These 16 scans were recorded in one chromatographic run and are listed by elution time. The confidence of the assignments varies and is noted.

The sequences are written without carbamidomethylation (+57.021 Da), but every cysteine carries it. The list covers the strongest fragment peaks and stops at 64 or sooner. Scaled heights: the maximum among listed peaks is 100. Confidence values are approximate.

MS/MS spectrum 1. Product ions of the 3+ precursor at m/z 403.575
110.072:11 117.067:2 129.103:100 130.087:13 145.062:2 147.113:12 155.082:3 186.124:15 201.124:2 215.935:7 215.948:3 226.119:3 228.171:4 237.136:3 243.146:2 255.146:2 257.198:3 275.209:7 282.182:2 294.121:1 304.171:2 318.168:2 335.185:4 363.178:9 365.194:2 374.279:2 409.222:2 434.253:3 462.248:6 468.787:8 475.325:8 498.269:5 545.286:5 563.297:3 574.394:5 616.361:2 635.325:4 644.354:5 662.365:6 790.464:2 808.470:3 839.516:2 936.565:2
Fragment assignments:
m/z 839.516: y(8)+
m/z 936.565: y(9)+
m/z 468.787: y(9)++
m/z 186.124: b(2)+
m/z 255.146: b(3)-H2O+
m/z 409.222: b(5)-H2O+
Possible identities:
1. KGSPGQIGPVLR: 0.65

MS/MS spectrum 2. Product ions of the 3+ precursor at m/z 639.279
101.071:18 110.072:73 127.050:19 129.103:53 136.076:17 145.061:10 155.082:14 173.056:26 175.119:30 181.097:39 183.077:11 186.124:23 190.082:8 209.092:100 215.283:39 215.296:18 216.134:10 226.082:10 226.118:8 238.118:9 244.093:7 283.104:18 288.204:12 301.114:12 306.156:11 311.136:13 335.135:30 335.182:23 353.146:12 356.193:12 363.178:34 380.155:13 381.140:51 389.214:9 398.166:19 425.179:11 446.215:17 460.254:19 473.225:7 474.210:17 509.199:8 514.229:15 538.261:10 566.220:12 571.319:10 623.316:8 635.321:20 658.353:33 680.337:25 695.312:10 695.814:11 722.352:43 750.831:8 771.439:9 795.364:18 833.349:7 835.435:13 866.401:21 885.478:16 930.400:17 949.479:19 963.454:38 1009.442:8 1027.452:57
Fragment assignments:
m/z 356.193: y(3)+
m/z 353.146: y(6)++
m/z 833.349: y(8)+
m/z 930.400: y(9)+
m/z 1027.452: y(10)+
m/z 514.229: y(10)++
m/z 695.312: y(14)++
m/z 866.401: y(9)-CH4SO+
m/z 963.454: y(10)-CH4SO+
m/z 1009.442: y(10)-H2O+
m/z 750.831: y(15)-NH3++
m/z 209.092: b(2)-H2O+
m/z 381.140: b(4)-H2O+
m/z 509.199: b(5)-H2O+
m/z 566.220: b(6)-H2O+
m/z 226.118: GPA internal
m/z 244.093: GAD internal
m/z 301.114: GDQ internal
m/z 306.156: PAH internal
m/z 363.178: GPAH internal
m/z 398.166: PGDQ internal
m/z 101.071: imm Q
m/z 110.072: imm H
m/z 695.814: y(14)++ isotope
Possible identities:
1. EPGDQGPAHPPGADM(+15.99)SHSL: 0.90
Calculated mass: 1914.8166 Da
Taxon: Homo sapiens
Residues the ladder does not order: E1-Q5, G6-H9, G12-A13, D14-S16, H17-L19

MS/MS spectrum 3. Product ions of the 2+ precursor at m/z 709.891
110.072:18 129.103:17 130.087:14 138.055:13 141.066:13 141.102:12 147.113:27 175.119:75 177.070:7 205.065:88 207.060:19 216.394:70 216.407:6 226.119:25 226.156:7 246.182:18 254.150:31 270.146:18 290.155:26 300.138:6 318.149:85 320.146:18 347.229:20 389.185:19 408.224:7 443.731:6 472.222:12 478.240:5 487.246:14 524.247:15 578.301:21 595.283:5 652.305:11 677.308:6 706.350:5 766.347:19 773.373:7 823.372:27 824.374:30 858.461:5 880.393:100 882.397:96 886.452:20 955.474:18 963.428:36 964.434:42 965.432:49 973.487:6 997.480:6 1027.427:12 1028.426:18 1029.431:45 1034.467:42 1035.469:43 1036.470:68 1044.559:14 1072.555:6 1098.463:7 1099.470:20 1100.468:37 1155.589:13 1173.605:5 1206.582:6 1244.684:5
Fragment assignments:
m/z 147.113: y(1)+
m/z 246.182: y(2)+
m/z 347.229: y(3)+
m/z 773.373: b(7)+
m/z 886.452: b(8)+
m/z 443.731: b(8)++
m/z 973.487: b(9)+
m/z 487.246: b(9)++
m/z 1072.555: b(10)+
m/z 1173.605: b(11)+
m/z 129.103: y(1)-H2O+
m/z 130.087: y(1)-NH3+
m/z 955.474: b(9)-H2O+
m/z 478.240: b(9)-H2O++
m/z 1155.589: b(11)-H2O+
m/z 578.301: b(11)-H2O++
m/z 858.461: a(8)+
m/z 1044.559: a(10)+
m/z 110.072: imm H
Possible identities:
1. HRYTSAGISVTVK: 0.90
Calculated mass: 1417.7678 Da
Taxon: Homo sapiens
Residues the ladder does not order: H1-G7

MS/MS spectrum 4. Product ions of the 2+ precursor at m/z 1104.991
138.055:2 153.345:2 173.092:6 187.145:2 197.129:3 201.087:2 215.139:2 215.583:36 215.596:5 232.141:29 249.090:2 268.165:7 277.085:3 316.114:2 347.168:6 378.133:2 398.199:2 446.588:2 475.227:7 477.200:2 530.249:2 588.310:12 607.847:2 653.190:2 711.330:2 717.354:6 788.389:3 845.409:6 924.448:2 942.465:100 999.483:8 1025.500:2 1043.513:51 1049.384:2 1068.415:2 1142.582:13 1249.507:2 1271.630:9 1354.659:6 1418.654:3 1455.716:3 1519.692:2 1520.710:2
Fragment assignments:
m/z 232.141: y(2)+
m/z 347.168: y(3)+
m/z 475.227: y(4)+
m/z 588.310: y(5)+
m/z 717.354: y(6)+
m/z 788.389: y(7)+
m/z 845.409: y(8)+
m/z 942.465: y(9)+
m/z 1043.513: y(10)+
m/z 1142.582: y(11)+
m/z 1271.630: y(12)+
m/z 1418.654: y(13)+
m/z 215.139: b(2)+
m/z 530.249: b(5)+
m/z 924.448: y(9)-H2O+
m/z 1025.500: y(10)-H2O+
m/z 1354.659: y(13)-CH4SO+
m/z 1455.716: y(14)-CH4SO+
m/z 197.129: b(2)-H2O+
m/z 268.165: b(3)-H2O+
m/z 1049.384: b(9)-H2O+
m/z 1249.507: b(11)-H2O+
m/z 187.145: a(2)+
m/z 173.092: TA internal
m/z 201.087: AE internal
m/z 249.090: TM(+15.99) internal
m/z 277.085: M(+15.99)E internal
m/z 316.114: AED internal
m/z 378.133: TM(+15.99)E internal
m/z 477.200: TM(+15.99)EV internal
Possible identities:
1. ITAEDCTM(+15.99)EVTPGAEIQDGR: 0.99
Calculated mass: 2207.9675 Da
Taxon: Homo sapiens
Residues the ladder does not order: I1-T2, A3-D5, C6-T7, G19-R20

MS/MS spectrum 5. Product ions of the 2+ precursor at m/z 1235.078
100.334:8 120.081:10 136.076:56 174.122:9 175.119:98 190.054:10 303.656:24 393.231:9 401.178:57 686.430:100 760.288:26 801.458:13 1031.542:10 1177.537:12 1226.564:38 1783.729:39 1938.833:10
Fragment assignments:
m/z 175.119: y(1)+
m/z 686.430: y(6)+
m/z 801.458: y(7)+
m/z 1031.542: y(9)+
m/z 401.178: b(3)+
m/z 1783.729: b(15)+
m/z 1226.564: precursor-NH3++
m/z 136.076: imm Y
Possible identities:
1. REDSGLYWCEAATEDGNVLKR: 0.90
Calculated mass: 2468.1390 Da
Taxon: Homo sapiens
Residues the ladder does not order: R1-D3, S4-A12, T13-E14, G16-K20

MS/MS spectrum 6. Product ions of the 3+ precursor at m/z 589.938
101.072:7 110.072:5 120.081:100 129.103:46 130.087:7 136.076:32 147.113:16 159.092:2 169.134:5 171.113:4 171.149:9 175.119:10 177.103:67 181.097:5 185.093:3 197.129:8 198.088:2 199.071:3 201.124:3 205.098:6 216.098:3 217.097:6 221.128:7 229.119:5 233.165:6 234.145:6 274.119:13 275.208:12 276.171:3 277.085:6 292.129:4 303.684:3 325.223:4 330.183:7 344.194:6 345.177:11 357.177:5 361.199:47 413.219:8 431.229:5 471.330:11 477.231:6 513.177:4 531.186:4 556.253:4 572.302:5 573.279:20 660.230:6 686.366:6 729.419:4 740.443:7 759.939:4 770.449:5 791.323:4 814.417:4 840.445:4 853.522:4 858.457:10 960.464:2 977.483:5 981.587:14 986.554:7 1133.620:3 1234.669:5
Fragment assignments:
m/z 175.119: y(1)+
m/z 361.199: y(2)+
m/z 573.279: y(4)+
m/z 686.366: y(5)+
m/z 814.417: y(6)+
m/z 977.483: y(7)+
m/z 791.323: b(7)+
m/z 556.253: y(4)-NH3+
m/z 960.464: y(7)-NH3+
m/z 531.186: b(5)-H2O+
m/z 660.230: b(6)-H2O+
m/z 216.098: a(2)+
m/z 101.072: imm Q
m/z 136.076: imm Y
m/z 159.092: imm W
Possible identities:
1. ENGTM(+15.99)EIYQLPDWR: 0.90
Calculated mass: 1766.7934 Da
Taxon: Homo sapiens
Residues the ladder does not order: E1-I7, P11-D12

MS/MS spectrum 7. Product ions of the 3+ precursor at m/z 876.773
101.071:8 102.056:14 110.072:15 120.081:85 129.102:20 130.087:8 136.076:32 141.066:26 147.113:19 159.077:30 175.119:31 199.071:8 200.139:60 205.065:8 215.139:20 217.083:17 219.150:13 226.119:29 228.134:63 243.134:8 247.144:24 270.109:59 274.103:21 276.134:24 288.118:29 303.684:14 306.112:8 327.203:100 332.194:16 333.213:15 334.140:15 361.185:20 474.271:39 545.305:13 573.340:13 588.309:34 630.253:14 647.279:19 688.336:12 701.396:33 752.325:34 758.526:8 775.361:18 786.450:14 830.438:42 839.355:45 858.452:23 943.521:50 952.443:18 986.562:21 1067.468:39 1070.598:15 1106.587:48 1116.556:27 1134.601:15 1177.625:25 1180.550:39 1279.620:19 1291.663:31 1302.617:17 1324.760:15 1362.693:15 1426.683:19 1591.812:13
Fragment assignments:
m/z 147.113: y(1)+
m/z 333.213: y(3)+
m/z 858.452: y(7)+
m/z 1134.601: y(9)+
m/z 1591.812: y(13)+
m/z 159.077: b(2)+
m/z 288.118: b(3)+
m/z 129.102: y(1)-H2O+
m/z 130.087: y(1)-NH3+
m/z 215.139: y(4)-NH3++
m/z 1070.598: y(9)-CH4SO+
m/z 141.066: b(2)-H2O+
m/z 270.109: b(3)-H2O+
m/z 306.112: TGM(+15.99) internal
m/z 101.071: imm Q
m/z 102.056: imm E
m/z 110.072: imm H
m/z 120.081: imm F
m/z 136.076: imm Y
Possible identities:
1. ASELTGM(+15.99)AFIDTQLYIHQM(+15.99)ISVK: 0.90
Calculated mass: 2627.2975 Da
Taxon: Homo sapiens
Residues the ladder does not order: A1-S2, L4-I10, D11-L14, Y15-I16, H17-I20, S21-V22

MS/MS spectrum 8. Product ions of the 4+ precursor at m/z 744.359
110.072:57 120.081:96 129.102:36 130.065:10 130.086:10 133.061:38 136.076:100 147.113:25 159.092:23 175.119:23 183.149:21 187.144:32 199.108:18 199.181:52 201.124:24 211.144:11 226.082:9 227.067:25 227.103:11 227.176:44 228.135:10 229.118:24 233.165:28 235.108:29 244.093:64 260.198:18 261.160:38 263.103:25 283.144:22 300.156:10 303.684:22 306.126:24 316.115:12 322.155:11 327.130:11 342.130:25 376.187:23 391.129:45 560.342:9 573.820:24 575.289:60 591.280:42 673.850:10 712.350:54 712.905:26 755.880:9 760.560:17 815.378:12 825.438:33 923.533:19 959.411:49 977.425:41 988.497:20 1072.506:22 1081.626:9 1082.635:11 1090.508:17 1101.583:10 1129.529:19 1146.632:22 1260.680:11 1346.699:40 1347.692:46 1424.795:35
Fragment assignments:
m/z 175.119: y(1)+
m/z 575.289: y(6)+
m/z 712.350: y(7)+
m/z 825.438: y(8)+
m/z 988.497: y(9)+
m/z 1101.583: y(10)+
m/z 1424.795: y(13)+
m/z 712.905: y(13)++
m/z 244.093: b(2)+
m/z 391.129: b(3)+
m/z 226.082: b(2)-H2O+
m/z 227.067: b(2)-NH3+
m/z 327.130: b(3)-CH4SO+
m/z 300.156: DAL internal
m/z 316.115: EDA internal
m/z 110.072: imm H
m/z 136.076: imm Y
m/z 159.092: imm W
Possible identities:
1. DQM(+15.99)WYEDALASSHPIILYLHGNAGTR: 0.90
Calculated mass: 2973.4079 Da
Taxon: Homo sapiens
Residues the ladder does not order: D1-Q2, W4-H13, P14-I16, G21-T25

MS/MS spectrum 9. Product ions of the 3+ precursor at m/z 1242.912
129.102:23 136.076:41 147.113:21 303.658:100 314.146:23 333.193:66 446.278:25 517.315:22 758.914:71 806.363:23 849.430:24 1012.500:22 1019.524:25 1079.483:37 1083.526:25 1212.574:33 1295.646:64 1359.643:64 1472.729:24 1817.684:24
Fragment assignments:
m/z 147.113: y(1)+
m/z 333.193: y(2)+
m/z 446.278: y(3)+
m/z 517.315: y(4)+
m/z 849.430: y(7)+
m/z 1012.500: y(8)+
m/z 1083.526: y(9)+
m/z 1212.574: y(10)+
m/z 1359.643: y(11)+
m/z 1472.729: y(12)+
m/z 806.363: b(7)+
m/z 1079.483: b(9)+
m/z 129.102: y(1)-H2O+
m/z 1295.646: y(11)-CH4SO+
m/z 314.146: ANQ internal
m/z 136.076: imm Y
Possible identities:
1. YNGKDEVCLTLYGDGAANQGQIFEAYNM(+15.99)AALWK: 0.90
Calculated mass: 3725.7130 Da
Taxon: Homo sapiens
Residues the ladder does not order: Y1-V7, C8-L9, T10-Q21, N27-A29

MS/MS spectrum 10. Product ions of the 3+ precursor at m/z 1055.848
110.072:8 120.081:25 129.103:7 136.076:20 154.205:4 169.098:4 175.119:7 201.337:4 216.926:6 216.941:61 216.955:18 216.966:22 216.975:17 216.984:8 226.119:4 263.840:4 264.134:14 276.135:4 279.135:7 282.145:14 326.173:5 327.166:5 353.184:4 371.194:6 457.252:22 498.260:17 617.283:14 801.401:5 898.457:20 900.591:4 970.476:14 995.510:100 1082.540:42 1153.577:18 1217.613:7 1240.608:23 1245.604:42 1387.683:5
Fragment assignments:
m/z 175.119: y(1)+
m/z 457.252: y(4)+
m/z 617.283: y(5)+
m/z 801.401: y(7)+
m/z 898.457: y(8)+
m/z 995.510: y(9)+
m/z 498.260: y(9)++
m/z 1082.540: y(10)+
m/z 1153.577: y(11)+
m/z 1240.608: y(12)+
m/z 1387.683: y(13)+
m/z 276.135: b(2)+
m/z 1245.604: b(11)+
m/z 1217.613: a(11)+
m/z 169.098: PA internal
m/z 226.119: QP internal
m/z 264.134: SPP-H2O internal
m/z 282.145: SPP internal
m/z 353.184: ASPP internal
m/z 371.194: PTTA internal
m/z 110.072: imm H
m/z 120.081: imm F
m/z 136.076: imm Y
Possible identities:
1. FQPFHGLFDGVPTTAYFSASPPALCPQGR: 0.90
Calculated mass: 3164.5178 Da
Taxon: Homo sapiens
Residues the ladder does not order: F1-Q2, P3-V11, P12-Y16, A23-L24, P26-G28

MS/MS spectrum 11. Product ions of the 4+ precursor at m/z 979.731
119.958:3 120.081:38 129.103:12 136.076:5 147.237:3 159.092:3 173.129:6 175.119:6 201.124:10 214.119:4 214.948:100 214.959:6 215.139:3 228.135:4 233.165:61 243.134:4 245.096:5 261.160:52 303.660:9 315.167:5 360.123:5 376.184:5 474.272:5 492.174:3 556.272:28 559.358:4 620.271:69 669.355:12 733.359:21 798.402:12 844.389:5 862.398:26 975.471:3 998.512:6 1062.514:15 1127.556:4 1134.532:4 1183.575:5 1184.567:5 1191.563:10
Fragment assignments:
m/z 376.184: y(3)+
m/z 620.271: y(5)+
m/z 733.359: y(6)+
m/z 862.398: y(7)+
m/z 1062.514: y(9)+
m/z 1191.563: y(10)+
m/z 261.160: b(2)+
m/z 474.272: b(5)+
m/z 129.103: y(1)-H2O+
m/z 556.272: y(5)-CH4SO+
m/z 669.355: y(6)-CH4SO+
m/z 798.402: y(7)-CH4SO+
m/z 844.389: y(7)-H2O+
m/z 998.512: y(9)-CH4SO+
m/z 1127.556: y(10)-CH4SO+
m/z 233.165: a(2)+
m/z 173.129: LS-CO internal
m/z 201.124: LS internal
m/z 214.119: VGG internal
m/z 215.139: IE-CO internal
m/z 228.135: GGL internal
m/z 243.134: IE internal
m/z 245.096: PM(+15.99) internal
m/z 315.167: GGLS internal
m/z 360.123: PM(+15.99)D internal
m/z 120.081: imm F
m/z 136.076: imm Y
Possible identities:
1. IFVGGLSPDTPEEKIREYFGGFGEVESIELPM(+15.99)DNK: 0.90
Calculated mass: 3914.8924 Da
Taxon: Homo sapiens
Residues the ladder does not order: I1-F2, V3-G5, L6-V25, S27-I28, P31-M32, D33-K35

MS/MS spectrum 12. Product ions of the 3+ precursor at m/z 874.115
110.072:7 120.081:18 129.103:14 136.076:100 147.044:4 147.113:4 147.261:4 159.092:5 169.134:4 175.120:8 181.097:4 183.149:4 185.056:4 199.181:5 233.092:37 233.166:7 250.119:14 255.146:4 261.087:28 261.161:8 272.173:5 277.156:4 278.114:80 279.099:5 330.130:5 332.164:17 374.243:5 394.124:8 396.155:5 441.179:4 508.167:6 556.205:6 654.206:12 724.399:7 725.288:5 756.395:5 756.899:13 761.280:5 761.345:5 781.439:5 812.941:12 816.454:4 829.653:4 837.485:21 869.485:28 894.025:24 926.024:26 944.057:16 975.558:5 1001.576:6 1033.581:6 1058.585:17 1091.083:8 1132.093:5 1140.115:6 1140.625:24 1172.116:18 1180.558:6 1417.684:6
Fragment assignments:
m/z 175.120: y(1)+
m/z 272.173: y(2)+
m/z 756.395: y(13)++
m/z 812.941: y(14)++
m/z 869.485: y(15)++
m/z 926.024: y(16)++
m/z 975.558: y(17)++
m/z 1172.116: y(20)++
m/z 278.114: b(2)+
m/z 441.179: b(3)+
m/z 556.205: b(4)+
m/z 255.146: y(2)-NH3+
m/z 816.454: y(8)-CH4SO+
m/z 724.399: y(13)-CH4SO++
m/z 837.485: y(15)-CH4SO++
m/z 894.025: y(16)-CH4SO++
m/z 1140.115: y(20)-CH4SO++
m/z 261.087: b(2)-NH3+
m/z 654.206: b(5)-NH3+
m/z 250.119: a(2)+
m/z 233.166: FI-CO internal
m/z 261.161: FI internal
m/z 279.099: YD internal
m/z 330.130: DDV internal
m/z 394.124: YDD internal
m/z 508.167: NYDD internal
m/z 110.072: imm H
m/z 120.081: imm F
m/z 136.076: imm Y
Possible identities:
1. YNYDDVLLLSQFIRPHGGM(+15.99)LPR: 0.90
Calculated mass: 2619.3268 Da
Taxon: Homo sapiens
Residues the ladder does not order: Y1-N2, S10-L20

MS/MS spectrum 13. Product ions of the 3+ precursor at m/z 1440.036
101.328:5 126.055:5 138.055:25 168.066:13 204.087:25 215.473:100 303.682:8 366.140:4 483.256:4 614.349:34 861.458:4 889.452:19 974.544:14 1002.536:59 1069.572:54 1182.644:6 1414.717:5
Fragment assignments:
m/z 614.349: y(5)+
m/z 1069.572: y(10)+
m/z 1182.644: y(11)+
m/z 889.452: b(7)+
m/z 1002.536: b(8)+
m/z 861.458: a(7)+
m/z 974.544: a(8)+
m/z 483.256: PNSLA internal
Possible identities:
1. DRYNLNLLPGM(+15.99)SEDGVEYDDLEPNSLAVIPGMGIPEQLK: 0.60

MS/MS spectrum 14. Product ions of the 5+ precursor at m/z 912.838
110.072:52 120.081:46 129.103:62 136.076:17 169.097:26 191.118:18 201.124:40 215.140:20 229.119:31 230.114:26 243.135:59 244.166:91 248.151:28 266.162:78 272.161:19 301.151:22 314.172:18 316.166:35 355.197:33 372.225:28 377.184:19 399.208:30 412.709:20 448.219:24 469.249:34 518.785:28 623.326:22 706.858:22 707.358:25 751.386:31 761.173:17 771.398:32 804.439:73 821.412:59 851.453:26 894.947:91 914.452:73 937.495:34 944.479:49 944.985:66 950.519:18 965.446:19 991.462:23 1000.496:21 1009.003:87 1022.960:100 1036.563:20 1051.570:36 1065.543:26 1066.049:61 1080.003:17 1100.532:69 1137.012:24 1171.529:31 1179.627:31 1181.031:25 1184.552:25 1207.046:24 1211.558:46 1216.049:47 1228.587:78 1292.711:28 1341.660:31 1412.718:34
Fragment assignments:
m/z 244.166: y(2)+
m/z 372.225: y(3)+
m/z 623.326: y(5)+
m/z 751.386: y(6)+
m/z 914.452: y(7)+
m/z 1100.532: y(8)+
m/z 1228.587: y(9)+
m/z 1341.660: y(10)+
m/z 1412.718: y(11)+
m/z 706.858: y(11)++
m/z 821.412: y(13)++
m/z 894.947: y(14)++
m/z 944.479: y(15)++
m/z 1009.003: y(16)++
m/z 1065.543: y(17)++
m/z 266.162: b(2)+
m/z 412.709: b(8)++
m/z 937.495: b(9)+
m/z 469.249: b(9)++
m/z 1036.563: b(10)+
m/z 518.785: b(10)++
m/z 965.446: b(17)++
m/z 1022.960: b(18)++
m/z 1137.012: b(20)++
m/z 1216.049: b(22)++
m/z 129.103: y(1)-H2O+
m/z 355.197: y(3)-NH3+
m/z 1211.558: y(9)-NH3+
m/z 1000.496: y(16)-NH3++
m/z 248.151: b(2)-H2O+
m/z 1171.529: b(21)-H2O++
m/z 1207.046: b(22)-H2O++
m/z 201.124: VT internal
m/z 215.140: IE-CO internal
m/z 229.119: DI internal
m/z 230.114: TQ internal
m/z 243.135: IE internal
m/z 272.161: SAL internal
m/z 301.151: TQA internal
m/z 314.172: AIE internal
m/z 377.184: FTQ internal
m/z 448.219: FTQA internal
m/z 110.072: imm H
m/z 120.081: imm F
m/z 136.076: imm Y
m/z 707.358: y(11)++ isotope
m/z 944.985: y(15)++ isotope
m/z 1066.049: y(17)++ isotope
Possible identities:
1. HKPGM(+15.99)VSALVTM(+15.99)YSHEEDIDSAIEVFTQAIQWYQNHQPK: 0.98
Calculated mass: 4559.1526 Da
Taxon: Homo sapiens
Residues the ladder does not order: H1-K2, P3-A8, T11-E17, I19-D20, S21-A22, T27-Q28, N35-H36, P38-K39

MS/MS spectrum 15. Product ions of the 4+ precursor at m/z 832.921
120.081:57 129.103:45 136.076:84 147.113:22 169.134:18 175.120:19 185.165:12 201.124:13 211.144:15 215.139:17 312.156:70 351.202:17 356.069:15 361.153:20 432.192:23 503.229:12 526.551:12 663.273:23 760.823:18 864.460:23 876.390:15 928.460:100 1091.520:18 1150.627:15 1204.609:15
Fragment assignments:
m/z 147.113: y(1)+
m/z 928.460: y(7)+
m/z 1091.520: y(8)+
m/z 1204.609: y(9)+
m/z 864.460: y(14)++
m/z 361.153: b(4)+
m/z 432.192: b(5)+
m/z 503.229: b(6)+
m/z 876.390: b(10)+
m/z 129.103: y(1)-H2O+
m/z 211.144: LP internal
m/z 312.156: PVD internal
m/z 351.202: PGPV internal
m/z 120.081: imm F
m/z 136.076: imm Y
Possible identities:
1. AAM(+15.99)AAAQSGTPGPVFVELPVDVLYPYFM(+15.99)VQK: 0.90
Calculated mass: 3327.6560 Da
Taxon: Homo sapiens
Residues the ladder does not order: A1-A4, Q7-T10, P11-E17, L18-V22, P25-Q30

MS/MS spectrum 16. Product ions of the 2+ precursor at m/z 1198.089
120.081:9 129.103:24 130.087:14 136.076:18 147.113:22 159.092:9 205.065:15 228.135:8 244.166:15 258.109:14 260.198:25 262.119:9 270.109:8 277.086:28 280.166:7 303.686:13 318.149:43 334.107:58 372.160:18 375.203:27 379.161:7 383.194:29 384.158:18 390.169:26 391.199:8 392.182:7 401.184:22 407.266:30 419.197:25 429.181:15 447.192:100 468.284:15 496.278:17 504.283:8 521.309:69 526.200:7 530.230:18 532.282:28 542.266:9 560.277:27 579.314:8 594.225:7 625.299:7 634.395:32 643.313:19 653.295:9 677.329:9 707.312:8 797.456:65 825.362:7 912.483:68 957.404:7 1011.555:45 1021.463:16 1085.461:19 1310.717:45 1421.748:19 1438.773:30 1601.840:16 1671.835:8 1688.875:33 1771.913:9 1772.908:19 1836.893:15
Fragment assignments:
m/z 147.113: y(1)+
m/z 260.198: y(2)+
m/z 407.266: y(3)+
m/z 521.309: y(4)+
m/z 634.395: y(5)+
m/z 797.456: y(6)+
m/z 912.483: y(7)+
m/z 1011.555: y(8)+
m/z 1310.717: y(10)+
m/z 1438.773: y(11)+
m/z 1601.840: y(12)+
m/z 1688.875: y(13)+
m/z 318.149: b(3)+
m/z 447.192: b(4)+
m/z 560.277: b(5)+
m/z 707.312: b(6)+
m/z 957.404: b(8)+
m/z 1085.461: b(9)+
m/z 129.103: y(1)-H2O+
m/z 130.087: y(1)-NH3+
m/z 504.283: y(4)-NH3+
m/z 1421.748: y(11)-NH3+
m/z 1671.835: y(13)-NH3+
m/z 1771.913: y(14)-CH4SO+
m/z 383.194: b(4)-CH4SO+
m/z 429.181: b(4)-H2O+
m/z 496.278: b(5)-CH4SO+
m/z 542.266: b(5)-H2O+
m/z 643.313: b(6)-CH4SO+
m/z 1021.463: b(9)-CH4SO+
m/z 419.197: a(4)+
m/z 532.282: a(5)+
m/z 205.065: GM(+15.99) internal
m/z 228.135: IN internal
m/z 262.119: NF internal
m/z 277.086: M(+15.99)E internal
m/z 334.107: GM(+15.99)E internal
m/z 372.160: M(+15.99)EI-H2O internal
m/z 375.203: INF internal
m/z 379.161: SYQ internal
m/z 390.169: M(+15.99)EI internal
m/z 391.199: YIN internal
m/z 392.182: DYI internal
m/z 401.184: WVD internal
m/z 526.200: M(+15.99)SYQ internal
m/z 120.081: imm F
m/z 136.076: imm Y
m/z 159.092: imm W
Possible identities:
1. IGM(+15.99)EIM(+15.99)SYQIWVDYINFLK: 0.99
Calculated mass: 2394.1640 Da
Residues the ladder does not order: I1-M3, I10-W11

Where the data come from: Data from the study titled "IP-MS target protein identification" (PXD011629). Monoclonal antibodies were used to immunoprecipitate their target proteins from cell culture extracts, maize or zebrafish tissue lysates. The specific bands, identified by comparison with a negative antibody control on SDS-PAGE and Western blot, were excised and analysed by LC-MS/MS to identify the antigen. Recorded for this sample: material: SDS-PAGE gel band of immunoprecipitate; treatment: immunoprecipitation with monoclonal antibody; extract: antibody pull-down, in-gel digest. Enzymatic digestion was performed using trypsin. The peptide ions were fragmented by HCD.